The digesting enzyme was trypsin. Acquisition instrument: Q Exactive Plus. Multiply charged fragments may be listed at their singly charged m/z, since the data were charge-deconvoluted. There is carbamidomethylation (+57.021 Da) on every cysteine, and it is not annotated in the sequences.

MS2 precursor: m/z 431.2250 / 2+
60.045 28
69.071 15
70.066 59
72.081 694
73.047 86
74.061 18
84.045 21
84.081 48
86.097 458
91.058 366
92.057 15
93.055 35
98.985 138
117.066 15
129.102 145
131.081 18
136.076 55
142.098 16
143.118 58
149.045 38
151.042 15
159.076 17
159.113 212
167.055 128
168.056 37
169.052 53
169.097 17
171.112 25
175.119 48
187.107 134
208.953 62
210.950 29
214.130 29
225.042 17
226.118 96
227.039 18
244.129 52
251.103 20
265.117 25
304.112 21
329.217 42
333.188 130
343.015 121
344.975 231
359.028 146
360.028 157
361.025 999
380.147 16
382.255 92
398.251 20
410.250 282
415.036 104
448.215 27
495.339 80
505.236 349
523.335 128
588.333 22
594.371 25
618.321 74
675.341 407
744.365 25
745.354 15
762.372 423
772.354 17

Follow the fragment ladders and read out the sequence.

The precursor, m/z 431.2250 with charge state 2+, has neutral mass 860.435 Da.

Series: y; read from: C-terminus; start: water plus a proton (19.018):
y1 175.119: +156.101 = R
y3 333.188: +158.069 = a gap that could be A + S, or G + T
y4 448.215: +115.027 = D
y5 505.236: +57.021 = G
y6 618.321: +113.085 = L/I
y7 675.341: +57.020 = G
y8 762.372: +87.031 = S
MH+ exceeds the last y ion by 99.07, corresponding to V

For the b series, read from the N-terminus and start from a proton (1.007):
b2 187.107: +186.100 = a gap that could be S + V
b3 244.129: +57.022 = G

What the steps support is VSGLGD[gap 158.069]R; they leave the rest open. Any L could be I.

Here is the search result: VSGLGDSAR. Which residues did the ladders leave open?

- SA: calculated 158.069, observed 158.069
Total: 860.435 Da calculated, 860.435 Da from the precursor.

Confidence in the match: high
Matched peaks: 175.12 = y1, 333.19 = y3, 448.22 = y4, 505.24 = y5, 618.32 = y6, 675.34 = y7, 762.37 = y8, 187.11 = b2, 244.13 = b3, 744.37 = y8-H2O, 745.35 = y8-NH3, 169.10 = b2-H2O, 226.12 = b3-H2O, 159.11 = a2, 131.08 = SA-CO internal, 143.12 = GL-CO internal, 159.08 = SA internal, 171.11 = GL internal, 60.05 = imm S, 72.08 = imm V, 86.10 = imm L/I